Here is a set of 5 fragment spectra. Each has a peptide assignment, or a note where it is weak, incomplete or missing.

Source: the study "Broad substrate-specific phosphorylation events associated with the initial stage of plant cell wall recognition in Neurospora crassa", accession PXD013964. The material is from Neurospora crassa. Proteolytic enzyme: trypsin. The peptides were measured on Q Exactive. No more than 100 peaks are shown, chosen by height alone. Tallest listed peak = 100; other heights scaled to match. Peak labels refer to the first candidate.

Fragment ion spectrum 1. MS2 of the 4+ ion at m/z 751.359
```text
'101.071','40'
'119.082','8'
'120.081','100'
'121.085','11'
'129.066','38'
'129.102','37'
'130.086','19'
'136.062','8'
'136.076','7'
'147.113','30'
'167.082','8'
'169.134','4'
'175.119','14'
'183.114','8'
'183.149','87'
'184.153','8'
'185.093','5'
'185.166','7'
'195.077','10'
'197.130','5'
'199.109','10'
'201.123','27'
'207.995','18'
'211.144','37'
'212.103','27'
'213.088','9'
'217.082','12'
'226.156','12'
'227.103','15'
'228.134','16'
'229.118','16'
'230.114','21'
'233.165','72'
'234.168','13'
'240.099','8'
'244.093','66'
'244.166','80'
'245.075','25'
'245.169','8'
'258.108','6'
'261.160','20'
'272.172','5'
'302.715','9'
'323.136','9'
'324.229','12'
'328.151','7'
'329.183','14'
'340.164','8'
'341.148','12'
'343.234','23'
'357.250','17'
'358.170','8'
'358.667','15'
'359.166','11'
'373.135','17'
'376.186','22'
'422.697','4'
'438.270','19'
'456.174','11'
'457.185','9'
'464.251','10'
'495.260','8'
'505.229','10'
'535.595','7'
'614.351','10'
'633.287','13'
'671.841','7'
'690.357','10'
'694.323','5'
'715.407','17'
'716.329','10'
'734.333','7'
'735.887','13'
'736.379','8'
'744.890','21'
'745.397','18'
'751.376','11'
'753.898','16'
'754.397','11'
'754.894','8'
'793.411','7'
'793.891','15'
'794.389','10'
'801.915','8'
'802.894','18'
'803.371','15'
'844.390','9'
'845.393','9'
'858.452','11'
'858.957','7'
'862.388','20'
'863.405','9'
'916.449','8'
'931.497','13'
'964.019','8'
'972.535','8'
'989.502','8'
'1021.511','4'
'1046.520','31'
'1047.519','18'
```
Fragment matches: imm(Q) 101.07, imm(F) 120.08, imm(F) iso1 121.09, y_1-H2O 129.10, y_1-NH3 130.09, y_1 147.11, a_2 233.17, a_2 iso1 234.17, b_2 261.16, int NPE-H2O 323.14, int PIL 324.23, int PET 328.15, int QTQ-H2O 340.16, int NPE 341.15, y_3 343.23, int QTQ 358.17, int DEQ 373.14, b_3 376.19, int PILN 438.27, b_4 505.23, b_5 633.29, y_6 694.32, b_6-H2O 716.33, b_6 734.33, y_14-H3PO4 2+ 802.89, b_7-H2O 844.39, b_7-H2O iso1 845.39, b_7 862.39, y_16-H3PO4 2+ 916.45, y_18-H3PO4 2+ 1021.51
ID: FLDEQTQPILNPETEKT(ph)SRPSS(ph)PVK selected as M+1
Match confidence: 20%
Competing matches: FLDEQTQPILNPETEKT(ph)S(ph)RPSSPVK selected as M+1 15%; FLDEQTQPILNPETEKTS(ph)RPSS(ph)PVK selected as M+1 10%; FLDEQTQPILNPET(ph)EKT(ph)SRPSSPVK selected as M+1 10%

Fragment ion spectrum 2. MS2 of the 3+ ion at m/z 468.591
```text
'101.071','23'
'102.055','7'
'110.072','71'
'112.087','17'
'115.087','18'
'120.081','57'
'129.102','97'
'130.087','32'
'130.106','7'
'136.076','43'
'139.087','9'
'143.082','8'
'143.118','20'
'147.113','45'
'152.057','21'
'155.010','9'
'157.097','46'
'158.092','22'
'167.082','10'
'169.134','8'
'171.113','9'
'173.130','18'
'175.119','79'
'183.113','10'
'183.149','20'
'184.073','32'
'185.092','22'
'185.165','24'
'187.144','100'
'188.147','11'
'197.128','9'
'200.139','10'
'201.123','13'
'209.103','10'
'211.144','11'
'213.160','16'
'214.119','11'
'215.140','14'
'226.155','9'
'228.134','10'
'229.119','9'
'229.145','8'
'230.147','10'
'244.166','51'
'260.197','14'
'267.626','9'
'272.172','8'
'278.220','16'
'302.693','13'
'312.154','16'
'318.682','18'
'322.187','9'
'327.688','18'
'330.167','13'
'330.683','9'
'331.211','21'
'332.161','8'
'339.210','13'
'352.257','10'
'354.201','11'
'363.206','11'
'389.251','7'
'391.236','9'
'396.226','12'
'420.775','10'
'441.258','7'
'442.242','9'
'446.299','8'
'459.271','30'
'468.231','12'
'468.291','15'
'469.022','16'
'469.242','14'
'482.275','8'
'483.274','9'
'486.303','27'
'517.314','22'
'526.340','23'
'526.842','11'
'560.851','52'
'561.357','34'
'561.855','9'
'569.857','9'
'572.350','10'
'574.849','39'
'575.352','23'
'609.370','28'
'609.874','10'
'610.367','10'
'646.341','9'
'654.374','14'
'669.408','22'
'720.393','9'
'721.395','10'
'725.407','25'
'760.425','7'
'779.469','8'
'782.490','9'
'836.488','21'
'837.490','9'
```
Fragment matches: imm(Q) 101.07, imm(R-NH3) 112.09, a_2 157.10, y_1-NH3 158.09, b_2-H2O 167.08, y_1 175.12, b_2 185.09, y_3 331.21, int PLQG 396.23, y_4-H2O 441.26, y_4-NH3 442.24, y_4 459.27, y_9 2+ 526.34, y_9 2+ iso1 526.84, y_10-H3PO4 2+ 560.85, y_10-H3PO4 2+ iso1 561.36, y_10-H3PO4 2+ iso2 561.86, y_5 572.35, y_11-H3PO4 2+ 609.37, y_11-H3PO4 2+ iso1 609.87, y_6 669.41, y_7 782.49
ID: SPS(ph)LRLPLQGVR selected as M+1
Match confidence: 85%
Competing matches: S(ph)PSLRLPLQGVR selected as M+1 15%
Bonds covered: 8 of 11
Species: Neurospora crassa

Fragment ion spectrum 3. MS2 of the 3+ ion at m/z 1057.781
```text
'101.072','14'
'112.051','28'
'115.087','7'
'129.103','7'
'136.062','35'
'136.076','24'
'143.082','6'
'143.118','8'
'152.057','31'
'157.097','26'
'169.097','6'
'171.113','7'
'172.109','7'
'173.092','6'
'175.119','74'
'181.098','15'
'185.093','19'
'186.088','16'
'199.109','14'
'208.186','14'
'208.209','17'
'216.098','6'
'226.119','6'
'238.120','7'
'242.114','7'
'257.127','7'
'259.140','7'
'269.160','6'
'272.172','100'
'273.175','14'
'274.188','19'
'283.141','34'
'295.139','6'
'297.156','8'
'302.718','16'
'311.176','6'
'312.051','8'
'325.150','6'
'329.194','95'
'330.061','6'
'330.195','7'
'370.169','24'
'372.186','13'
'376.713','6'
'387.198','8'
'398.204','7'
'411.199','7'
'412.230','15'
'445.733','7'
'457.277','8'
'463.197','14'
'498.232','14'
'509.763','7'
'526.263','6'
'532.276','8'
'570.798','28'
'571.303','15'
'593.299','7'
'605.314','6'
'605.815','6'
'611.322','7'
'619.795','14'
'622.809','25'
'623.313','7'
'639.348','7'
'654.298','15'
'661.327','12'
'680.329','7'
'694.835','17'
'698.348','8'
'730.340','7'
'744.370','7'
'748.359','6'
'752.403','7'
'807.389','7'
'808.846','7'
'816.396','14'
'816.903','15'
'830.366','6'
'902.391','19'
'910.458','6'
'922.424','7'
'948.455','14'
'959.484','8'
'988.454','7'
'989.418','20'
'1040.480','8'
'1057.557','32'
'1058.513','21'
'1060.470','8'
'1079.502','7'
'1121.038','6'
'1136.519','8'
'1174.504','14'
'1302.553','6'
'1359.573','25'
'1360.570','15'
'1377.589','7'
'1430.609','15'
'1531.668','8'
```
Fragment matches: imm(Q) 101.07, imm(Y) 136.08, a_2 157.10, y_1 175.12, b_2 185.09, b_3 242.11, int PGQ 283.14, y_5-NH3 2+ 325.15, y_3 329.19, y_3 iso1 330.20, b_4 370.17, y_7-H3PO4 2+ 376.71, int PGQQ 411.20, y_4-H3PO4 412.23, b_5 498.23, y_10-H3PO4 2+ 570.80, y_10-H3PO4 2+ iso1 571.30, b_6-H2O 593.30, b_6 611.32, y_10 2+ 619.80, y_11-H3PO4 2+ 654.30, b_7-H2O 680.33, b_7 698.35
ID: SPGQQLSPTSPTGYS(ph)PTS(ph)PQYSPRT(ph)PGR
Match confidence: 65%
Competing matches: SPGQQLSPTSPTGY(ph)SPTS(ph)PQYSPRT(ph)PGR 10%

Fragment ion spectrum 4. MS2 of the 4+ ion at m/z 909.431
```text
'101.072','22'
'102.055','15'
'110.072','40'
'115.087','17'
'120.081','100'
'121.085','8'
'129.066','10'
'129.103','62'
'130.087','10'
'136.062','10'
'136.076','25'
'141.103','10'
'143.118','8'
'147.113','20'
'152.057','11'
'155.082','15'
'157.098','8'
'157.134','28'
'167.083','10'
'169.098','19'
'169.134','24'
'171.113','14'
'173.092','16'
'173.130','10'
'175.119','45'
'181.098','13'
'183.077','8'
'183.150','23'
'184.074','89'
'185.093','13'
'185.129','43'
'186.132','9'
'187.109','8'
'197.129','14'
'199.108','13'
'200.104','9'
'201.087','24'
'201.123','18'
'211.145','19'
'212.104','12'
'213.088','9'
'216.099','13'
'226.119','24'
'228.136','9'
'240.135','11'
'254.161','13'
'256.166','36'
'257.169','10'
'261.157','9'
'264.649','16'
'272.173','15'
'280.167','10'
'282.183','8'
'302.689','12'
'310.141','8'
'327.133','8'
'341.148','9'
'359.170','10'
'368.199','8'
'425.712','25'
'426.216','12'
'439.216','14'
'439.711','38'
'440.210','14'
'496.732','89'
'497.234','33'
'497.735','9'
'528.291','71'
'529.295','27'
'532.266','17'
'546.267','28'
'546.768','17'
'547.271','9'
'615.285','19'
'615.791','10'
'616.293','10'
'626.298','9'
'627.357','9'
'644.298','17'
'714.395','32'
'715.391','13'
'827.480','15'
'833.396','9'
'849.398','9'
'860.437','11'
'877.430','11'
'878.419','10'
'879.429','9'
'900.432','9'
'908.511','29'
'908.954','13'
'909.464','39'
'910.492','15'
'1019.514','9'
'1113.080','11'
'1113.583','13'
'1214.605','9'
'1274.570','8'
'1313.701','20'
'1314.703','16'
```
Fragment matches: imm(Q) 101.07, imm(H) 110.07, imm(F) 120.08, imm(F) iso1 121.09, imm(Y) 136.08, y_1 175.12, int GAA 200.10, int PGA 226.12, y_6 2+ 264.65, int DPQ 341.15, b_3 359.17, b_8 2+ 439.71, b_8 2+ iso1 440.21, b_9 2+ 496.73, b_9 2+ iso1 497.23, b_9 2+ iso2 497.74, y_6 528.29, y_6 iso1 529.30, b_10 2+ 546.27, b_10 2+ iso1 546.77, b_10 2+ iso2 547.27, b_6-H2O 626.30, y_7 627.36, b_6 644.30, y_8 714.40, y_9 827.48, b_8 878.42, b_8 iso1 879.43, y_13 1313.70, y_13 iso1 1314.70
ID: DSRPTSPHNVSS(ph)PVTYRPM(ox)DPQNFLSVPGAAGR selected as M+1
Match confidence: 55%
Competing matches: DSRPTSPHNVS(ph)SPVTYRPM(ox)DPQNFLSVPGAAGR selected as M+1 20%; DSRPTSPHNVSSPVTY(ph)RPM(ox)DPQNFLSVPGAAGR selected as M+1 10%
Species: Neurospora crassa

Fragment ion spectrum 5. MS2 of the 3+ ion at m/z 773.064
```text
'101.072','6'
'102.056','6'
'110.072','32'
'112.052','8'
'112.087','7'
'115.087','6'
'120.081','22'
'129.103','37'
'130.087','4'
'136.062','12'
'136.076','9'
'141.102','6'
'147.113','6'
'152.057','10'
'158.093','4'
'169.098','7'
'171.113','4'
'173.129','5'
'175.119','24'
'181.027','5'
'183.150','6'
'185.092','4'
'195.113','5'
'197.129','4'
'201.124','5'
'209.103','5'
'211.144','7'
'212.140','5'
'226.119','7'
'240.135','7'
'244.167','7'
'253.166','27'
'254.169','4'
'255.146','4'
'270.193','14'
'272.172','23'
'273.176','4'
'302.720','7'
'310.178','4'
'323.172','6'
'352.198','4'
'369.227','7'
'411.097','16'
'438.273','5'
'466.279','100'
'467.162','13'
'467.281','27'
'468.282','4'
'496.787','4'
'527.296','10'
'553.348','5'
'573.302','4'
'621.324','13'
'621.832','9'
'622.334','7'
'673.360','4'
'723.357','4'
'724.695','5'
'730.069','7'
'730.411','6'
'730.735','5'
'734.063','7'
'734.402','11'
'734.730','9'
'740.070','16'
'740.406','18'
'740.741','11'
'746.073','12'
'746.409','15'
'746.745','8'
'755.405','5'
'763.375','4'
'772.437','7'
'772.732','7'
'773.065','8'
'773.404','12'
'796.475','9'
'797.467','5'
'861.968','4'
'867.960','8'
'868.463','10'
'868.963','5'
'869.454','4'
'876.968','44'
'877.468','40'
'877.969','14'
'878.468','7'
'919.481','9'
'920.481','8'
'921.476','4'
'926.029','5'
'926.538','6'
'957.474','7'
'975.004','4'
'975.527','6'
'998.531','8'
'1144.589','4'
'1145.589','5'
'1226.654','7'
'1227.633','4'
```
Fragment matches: imm(R-NH3) 112.09, y_1-NH3 158.09, y_1 175.12, b_2-NH3 253.17, b_2-NH3 iso1 254.17, y_2-NH3 255.15, b_2 270.19, y_2 272.17, y_2 iso1 273.18, y_3-NH3 352.20, y_3 369.23, y_4 466.28, y_4 iso1 467.28, y_4 iso2 468.28, y_9-H3PO4 2+ 496.79, precursor-H3PO4 3+ 740.07, precursor-H3PO4 3+ iso1 740.41, precursor-H3PO4 3+ iso2 740.74, precursor 3+ 772.73, precursor 3+ iso1 773.07, precursor 3+ iso2 773.40, b_7 796.48, b_16-H3PO4 2+ 876.97, b_16-H3PO4 2+ iso1 877.47, b_16-H3PO4 2+ iso2 877.97, b_16-H3PO4 2+ iso3 878.47, y_18-H3PO4 2+ 975.00, b_9 998.53, b_11 1226.65
ID: IRPSKVDSDLDSIRST(ph)PPPR selected as M+1
Match confidence: 80%
Competing matches: IRPSKVDSDLDSIRS(ph)TPPPR selected as M+1 5%
Species: Neurospora crassa